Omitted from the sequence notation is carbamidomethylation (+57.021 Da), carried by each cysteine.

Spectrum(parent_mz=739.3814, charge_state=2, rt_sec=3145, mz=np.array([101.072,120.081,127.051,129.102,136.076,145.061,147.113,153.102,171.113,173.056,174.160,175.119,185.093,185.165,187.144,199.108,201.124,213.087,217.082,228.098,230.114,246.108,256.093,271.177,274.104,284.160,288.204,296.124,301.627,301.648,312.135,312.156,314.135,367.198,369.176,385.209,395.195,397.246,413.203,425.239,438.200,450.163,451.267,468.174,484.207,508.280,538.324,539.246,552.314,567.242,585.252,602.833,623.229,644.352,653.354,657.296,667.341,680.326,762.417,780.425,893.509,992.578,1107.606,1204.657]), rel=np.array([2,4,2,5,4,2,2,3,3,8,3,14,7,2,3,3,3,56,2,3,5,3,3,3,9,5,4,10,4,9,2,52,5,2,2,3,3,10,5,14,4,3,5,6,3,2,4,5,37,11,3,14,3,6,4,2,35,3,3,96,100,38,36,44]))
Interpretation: GDTPDVIIDTYLR, 99%
Mods: none
Chemical formula: C65H104N16O23
Mass error: +1.5 ppm
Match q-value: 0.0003
Observed mass: 1476.748 Da
Annotated peaks: y_7 (893.509); y_6 (780.425); internal-PD (213.087); internal-PDV (312.156); y_10 (1204.657); y_8 (992.578); y_4 (552.314); y_9 (1107.606); y_5 (667.341); y_10^2 (602.833); internal-PDVI (425.239); y_1 (175.119); b_6-H2O (567.242); internal-DTP-H2O (296.124); b_3 (274.104); b_2 (173.056); internal-PD-CO (185.093); b_5-H2O (468.174); y_11-H2O^2 (644.352); internal-DTP (314.135); internal-TPDV (413.203); y_3 (451.267); y_11^2 (653.354); internal-PDVII (538.324); imm. Y (136.076); y_2 (288.204); b_6 (585.252); b_7-H2O (680.326); b_3-H2O (256.093); internal-TP (199.108); internal-TP-CO (171.113); a_3 (246.108); y_2-NH3 (271.177); y_6-H2O (762.417); a_2 (145.061); internal-DT (217.082)

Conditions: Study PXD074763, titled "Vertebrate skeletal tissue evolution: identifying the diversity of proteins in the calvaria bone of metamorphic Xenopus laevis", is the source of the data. Taxon: Xenopus laevis. The sample: material: calvaria bone (frontoparietal); time: stage NF60 (metamorphic tadpole). Enzyme: trypsin. The instrument was Q Exactive HF-X, and the fragmentation method was HCD.